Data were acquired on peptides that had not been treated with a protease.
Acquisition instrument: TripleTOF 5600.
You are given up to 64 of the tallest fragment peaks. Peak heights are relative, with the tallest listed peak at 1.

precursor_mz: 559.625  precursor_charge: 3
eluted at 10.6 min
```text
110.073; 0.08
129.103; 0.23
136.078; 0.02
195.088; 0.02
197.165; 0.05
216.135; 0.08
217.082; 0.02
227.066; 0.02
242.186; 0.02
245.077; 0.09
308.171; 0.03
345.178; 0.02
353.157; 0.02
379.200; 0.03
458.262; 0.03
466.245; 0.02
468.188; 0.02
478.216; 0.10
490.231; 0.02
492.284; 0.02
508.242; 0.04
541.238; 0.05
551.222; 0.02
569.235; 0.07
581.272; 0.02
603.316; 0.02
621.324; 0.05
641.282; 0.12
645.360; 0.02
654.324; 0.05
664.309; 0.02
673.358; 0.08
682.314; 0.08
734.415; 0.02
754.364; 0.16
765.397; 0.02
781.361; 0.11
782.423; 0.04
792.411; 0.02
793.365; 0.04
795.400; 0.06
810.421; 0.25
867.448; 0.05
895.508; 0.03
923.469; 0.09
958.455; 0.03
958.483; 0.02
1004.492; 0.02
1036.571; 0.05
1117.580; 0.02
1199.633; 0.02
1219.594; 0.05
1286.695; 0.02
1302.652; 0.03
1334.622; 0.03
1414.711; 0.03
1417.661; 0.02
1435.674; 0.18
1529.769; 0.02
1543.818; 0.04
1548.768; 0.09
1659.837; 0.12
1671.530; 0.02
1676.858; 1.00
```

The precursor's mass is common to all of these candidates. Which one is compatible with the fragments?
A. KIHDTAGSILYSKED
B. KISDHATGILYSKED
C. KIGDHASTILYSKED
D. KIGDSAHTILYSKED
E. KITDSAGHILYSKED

Select E (KITDSAGHILYSKED). In terms of matched b and y ions, the counts are 12 for A, 12 for B, 12 for C, 12 for D and 17 for E.

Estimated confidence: very high
Annotated peaks:
m/z 110.073: imm. H
m/z 136.078: imm. Y
m/z 242.186: b2
m/z 245.077: y2-18
m/z 308.171: int GHI
m/z 345.178: int SKE
m/z 353.157: int SAGH
m/z 379.200: int YSK
m/z 458.262: b4
m/z 478.216: y4
m/z 492.284: int LYSK
m/z 508.242: int YSKE
m/z 641.282: y5
m/z 645.360: a7
m/z 673.358: b7
m/z 754.364: y6
m/z 782.423: a8
m/z 792.411: b8-18
m/z 810.421: b8
m/z 867.448: y7
m/z 1004.492: y8
m/z 1036.571: b10
m/z 1199.633: b11
m/z 1219.594: y11
m/z 1286.695: b12
m/z 1334.622: y12
m/z 1417.661: y13-18
m/z 1435.674: y13
m/z 1543.818: b14
m/z 1548.768: y14
m/z 1676.858: precursor